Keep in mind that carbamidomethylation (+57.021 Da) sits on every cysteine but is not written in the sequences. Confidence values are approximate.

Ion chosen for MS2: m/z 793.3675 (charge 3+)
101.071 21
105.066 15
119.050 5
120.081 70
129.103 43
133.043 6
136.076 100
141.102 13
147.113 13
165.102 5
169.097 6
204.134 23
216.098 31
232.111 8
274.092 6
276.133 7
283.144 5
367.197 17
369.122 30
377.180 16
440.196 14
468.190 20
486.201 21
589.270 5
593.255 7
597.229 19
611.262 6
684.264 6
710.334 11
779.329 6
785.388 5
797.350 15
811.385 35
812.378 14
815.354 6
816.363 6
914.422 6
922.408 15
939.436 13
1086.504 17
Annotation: 147.113 (y1) | 204.134 (y2) | 367.197 (y3) | 611.262 (y5) | 710.334 (y6) | 811.385 (y7) | 939.436 (y8) | 1086.504 (y9) | 486.201 (b4) | 815.354 (b7) | 914.422 (b8) | 129.103 (y1-H2O) | 593.255 (y5-H2O) | 922.408 (y8-NH3) | 369.122 (b3-H2O) | 468.190 (b4-H2O) | 597.229 (b5-H2O) | 684.264 (b6-H2O) | 797.350 (b7-H2O) | 216.098 (int. SQ) | 276.133 (int. FQ) | 377.180 (int. FQT) | 101.071 (imm(Q)) | 120.081 (imm(F)) | 133.043 (imm(C(cam))) | 136.076 (imm(Y))
Peptide candidates:
1) EPCVESLVSQYFQTVT[+27.9949]DYGK, 90%
Modified residues: formylation on T16 | Mass error: +1.0 ppm | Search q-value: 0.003 | From protein: Apolipoprotein A-II (APOA2, P02652) | Residues: 27-46 | Organism: Homo sapiens | Neutral mass: 2377.081 Da | Residues whose order the peaks leave open: E1-V4, E5-L7, S9-Y11, T16-D17

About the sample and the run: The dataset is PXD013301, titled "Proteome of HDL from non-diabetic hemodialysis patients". The biological source of the sample is Homo sapiens. The sample: material: HDL from plasma; clinical group: hemodialysis, non-diabetic. The protease here was trypsin. Instrument = Q Exactive.